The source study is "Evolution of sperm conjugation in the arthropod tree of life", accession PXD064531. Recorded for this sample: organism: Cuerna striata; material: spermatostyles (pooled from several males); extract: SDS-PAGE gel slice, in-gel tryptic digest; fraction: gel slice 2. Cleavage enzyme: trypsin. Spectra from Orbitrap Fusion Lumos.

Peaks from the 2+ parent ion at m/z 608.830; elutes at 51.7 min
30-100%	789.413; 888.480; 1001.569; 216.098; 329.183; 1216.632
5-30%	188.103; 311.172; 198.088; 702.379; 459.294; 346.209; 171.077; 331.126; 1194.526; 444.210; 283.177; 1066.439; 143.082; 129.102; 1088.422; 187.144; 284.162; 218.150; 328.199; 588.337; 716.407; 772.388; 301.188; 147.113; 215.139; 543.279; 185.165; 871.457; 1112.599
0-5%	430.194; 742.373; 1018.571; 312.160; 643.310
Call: NTLVSNELQAK
Conf.: very strong
Mods: none
Cleavages seen: 9 of 10
Protein match: Coiled-coil domain-containing protein 39 (g.26357, A0A1B6ELZ2)
Neutral mass: 1215.645 Da
Residues the ladder does not order: N1-T2
Explained peaks:
y1 147.113
y2 218.150
y3 346.209
y4 459.294
y5 588.337
y6 702.379
y7 789.413
y8 888.480
y9 1001.569
b2 216.098
b3 329.183
b8 871.457
y1-H2O 129.102
y3-H2O 328.199
y7-NH3 772.388
b2-H2O 198.088
b3-H2O 311.172
b3-NH3 312.160
a2 188.103
a3 301.188
int TL-CO 187.144
int TL 215.139
int SNE 331.126
int VSNE 430.194
int SNEL 444.210